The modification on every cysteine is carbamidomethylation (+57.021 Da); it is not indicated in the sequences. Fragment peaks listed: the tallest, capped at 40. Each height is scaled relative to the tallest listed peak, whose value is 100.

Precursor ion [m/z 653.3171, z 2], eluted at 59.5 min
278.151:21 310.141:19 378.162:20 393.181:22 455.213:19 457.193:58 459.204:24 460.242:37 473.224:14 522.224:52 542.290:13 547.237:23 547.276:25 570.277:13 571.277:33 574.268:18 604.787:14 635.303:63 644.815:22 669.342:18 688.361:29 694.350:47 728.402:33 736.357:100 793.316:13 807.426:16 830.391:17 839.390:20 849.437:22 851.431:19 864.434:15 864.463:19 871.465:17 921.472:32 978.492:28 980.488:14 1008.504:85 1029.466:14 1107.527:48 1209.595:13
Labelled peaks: y2 +MK at 278.151, y3 +D at 393.181, y4 +E at 522.224, y5 +I at 635.303, y6 +T at 736.357, y7 +I at 849.437, y8 +E at 978.492, y9 +E at 1107.527, y10^2+ +T at 604.787, b4 at 457.193, b5 +I at 570.277, b3-H2O at 310.141, internal TEEI at 473.224
First choice: PTEEITIEDMK, 99%
Chemical formula: C55H92N12O22S | Explained intensity: 42% | Bonds covered: 9 of 10 | Source protein: ATP synthase subunit d, mitochondrial (atp7, O94390) | Residues: 131-141 | Observed mass: 1304.620 Da

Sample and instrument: In terms of species, the sample is from Schizosaccharomyces pombe 927. Sample details: material: mitochondria; extract: anti-cMyc immunoprecipitate. For digestion, trypsin was used. Analysis was carried out on timsTOF Pro.